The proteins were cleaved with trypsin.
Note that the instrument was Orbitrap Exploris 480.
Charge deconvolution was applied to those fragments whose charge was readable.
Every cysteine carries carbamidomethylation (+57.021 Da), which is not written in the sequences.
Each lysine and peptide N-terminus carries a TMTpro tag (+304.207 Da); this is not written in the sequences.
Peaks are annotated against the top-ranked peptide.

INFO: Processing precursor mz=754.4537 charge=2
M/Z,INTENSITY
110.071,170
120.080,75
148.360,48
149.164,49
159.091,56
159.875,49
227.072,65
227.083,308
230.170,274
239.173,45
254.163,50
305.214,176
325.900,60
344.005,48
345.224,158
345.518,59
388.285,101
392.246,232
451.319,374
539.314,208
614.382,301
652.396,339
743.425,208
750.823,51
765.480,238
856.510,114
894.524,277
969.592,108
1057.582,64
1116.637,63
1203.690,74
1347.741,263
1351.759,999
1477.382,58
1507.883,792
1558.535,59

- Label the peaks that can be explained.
  451.319  y1 +K
614.382  y2 +Y
743.425  y3 +E
856.510  y4 +L
969.592  y5 +L
392.246  b1 +S
539.314  b2 +F
652.396  b3 +L
765.480  b4 +L
894.524  b5 +E
1057.582  b6 +Y
120.080  imm. F
305.214  tag ion

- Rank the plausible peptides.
  SFLLEYK (0.99)